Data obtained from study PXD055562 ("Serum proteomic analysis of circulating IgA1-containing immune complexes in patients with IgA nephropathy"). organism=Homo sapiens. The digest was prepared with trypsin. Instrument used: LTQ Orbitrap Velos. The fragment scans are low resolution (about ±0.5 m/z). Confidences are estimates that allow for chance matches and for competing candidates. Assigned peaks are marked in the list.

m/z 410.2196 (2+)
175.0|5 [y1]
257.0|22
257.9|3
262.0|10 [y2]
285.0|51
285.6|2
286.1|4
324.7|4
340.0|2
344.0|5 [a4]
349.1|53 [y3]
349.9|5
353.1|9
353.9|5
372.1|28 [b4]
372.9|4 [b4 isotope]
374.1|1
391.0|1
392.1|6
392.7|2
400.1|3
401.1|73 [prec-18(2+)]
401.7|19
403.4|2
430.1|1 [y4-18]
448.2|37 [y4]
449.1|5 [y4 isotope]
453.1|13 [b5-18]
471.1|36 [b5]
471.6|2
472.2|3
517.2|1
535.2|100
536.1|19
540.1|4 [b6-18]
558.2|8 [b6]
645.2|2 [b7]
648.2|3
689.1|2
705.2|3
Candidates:
1. QGSVVSSR: 95%
Mods: none
Formula: C32H58N12O13
Calculated monoisotopic mass: 818.4246 Da
Precursor error: +0.0 ppm
Explained intensity: 51%
Bond coverage: 4 of 7
Taxon: Homo sapiens
Neutral mass: 818.425 Da
Order not fixed by the main ion series: Q1-V4